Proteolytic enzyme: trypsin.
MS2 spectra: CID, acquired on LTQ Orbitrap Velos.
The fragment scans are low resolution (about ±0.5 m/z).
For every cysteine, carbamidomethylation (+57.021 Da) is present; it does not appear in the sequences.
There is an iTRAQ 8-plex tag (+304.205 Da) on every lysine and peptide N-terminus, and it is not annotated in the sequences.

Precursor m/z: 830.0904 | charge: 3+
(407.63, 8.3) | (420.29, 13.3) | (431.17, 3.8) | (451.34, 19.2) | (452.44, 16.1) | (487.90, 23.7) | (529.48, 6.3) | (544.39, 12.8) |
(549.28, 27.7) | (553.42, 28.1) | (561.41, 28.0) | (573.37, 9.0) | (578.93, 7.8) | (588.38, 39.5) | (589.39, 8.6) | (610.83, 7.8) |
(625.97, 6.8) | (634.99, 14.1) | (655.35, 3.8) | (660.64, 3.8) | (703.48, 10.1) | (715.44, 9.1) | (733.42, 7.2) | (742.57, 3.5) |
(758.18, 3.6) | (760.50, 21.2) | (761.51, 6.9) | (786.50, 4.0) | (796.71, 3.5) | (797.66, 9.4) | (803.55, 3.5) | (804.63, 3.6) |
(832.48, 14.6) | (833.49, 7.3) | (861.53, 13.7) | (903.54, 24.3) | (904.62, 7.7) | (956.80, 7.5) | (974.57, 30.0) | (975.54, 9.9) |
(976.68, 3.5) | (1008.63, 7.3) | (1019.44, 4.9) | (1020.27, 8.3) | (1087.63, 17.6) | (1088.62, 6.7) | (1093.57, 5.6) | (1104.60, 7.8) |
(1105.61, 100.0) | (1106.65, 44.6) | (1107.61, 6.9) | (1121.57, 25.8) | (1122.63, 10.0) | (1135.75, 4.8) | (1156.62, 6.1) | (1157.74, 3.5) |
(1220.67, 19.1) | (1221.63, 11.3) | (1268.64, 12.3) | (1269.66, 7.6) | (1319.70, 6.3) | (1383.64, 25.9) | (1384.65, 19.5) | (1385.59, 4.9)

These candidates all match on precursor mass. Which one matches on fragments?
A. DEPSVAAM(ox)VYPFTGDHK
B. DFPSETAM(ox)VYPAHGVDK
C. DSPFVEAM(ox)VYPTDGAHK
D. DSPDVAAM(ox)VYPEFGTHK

Select A (DEPSVAAM(ox)VYPFTGDHK).

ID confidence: secure
Matched peaks: y7 at 1105.61, y7+i at 1106.65, y2 at 588.38, b7 at 974.57, y7(2+) or y12(3+) at 553.42, b8(2+) at 561.41, b2 at 549.28, b10 at 1383.64, b8 at 1121.57, b6 at 903.54, b7(2+) at 487.90, y4 at 760.50, b10+i at 1384.65, y1 at 451.34, b9 at 1220.67, y7-H2O at 1087.63, b5 at 832.48, y8(2+) at 634.99, y5 at 861.53, b1 at 420.29, y8 at 1268.64, b9+i at 1221.63, y3 at 703.48, b8+i at 1122.63, b7+i at 975.54, b4-H2O at 715.44, y2+i at 589.39, b9(2+) at 610.83, b6+i at 904.62, y8+i at 1269.66, b5+i at 833.49, y6 at 1008.63, b4 at 733.42, y4+i at 761.51, y8-H2O(2+) at 625.97, b16(2+) at 1019.44, y10(2+) at 758.18